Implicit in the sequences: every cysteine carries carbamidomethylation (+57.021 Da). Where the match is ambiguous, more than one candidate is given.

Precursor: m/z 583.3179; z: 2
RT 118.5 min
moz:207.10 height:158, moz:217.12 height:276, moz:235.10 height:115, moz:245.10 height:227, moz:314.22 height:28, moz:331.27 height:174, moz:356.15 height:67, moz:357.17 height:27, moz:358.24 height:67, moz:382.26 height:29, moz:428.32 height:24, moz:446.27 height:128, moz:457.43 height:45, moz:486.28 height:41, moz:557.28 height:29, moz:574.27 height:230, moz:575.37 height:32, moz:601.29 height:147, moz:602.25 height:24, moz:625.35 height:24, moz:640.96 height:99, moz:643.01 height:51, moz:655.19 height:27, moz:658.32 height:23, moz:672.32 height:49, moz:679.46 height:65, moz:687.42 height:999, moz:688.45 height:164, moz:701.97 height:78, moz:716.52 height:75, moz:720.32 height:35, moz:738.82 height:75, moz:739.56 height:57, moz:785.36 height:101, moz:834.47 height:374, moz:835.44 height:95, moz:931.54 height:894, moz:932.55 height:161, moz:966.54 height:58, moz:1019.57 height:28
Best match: SFPFIQDAIK (prob. 99%)
Modifications: none; Elemental formula: C56H84N12O15; Monoisotopic mass: 1164.6179 Da; Mass error: +2.9 ppm; Cleavages seen: 6 of 9; From protein: Carbonic anhydrase (B9G79_07880, A0A1Z3N7P4); Location: 194-203; Organism: Bdellovibrio bacteriovorus; Precursor neutral mass: 1164.621 Da; Order not fixed by the main ion series: S1-F2, I5-Q6, A8-I9
Peaks accounted for: 207.10 a2; 217.12 b2-H2O; 235.10 b2; 331.27 y3; 428.32 y4-H2O; 446.27 y4; 557.28 y5-NH3; 687.42 y6; 688.45 y6 M+1; 720.32 b6; 834.47 y7; 835.44 b7; 931.54 y8; 932.55 y8 M+1; 1019.57 b9

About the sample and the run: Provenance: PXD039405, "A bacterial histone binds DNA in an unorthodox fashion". The proteins underwent trypsin digestion. Fragmentation type: CID. MS2 resolution: low (0.5 m/z tolerance).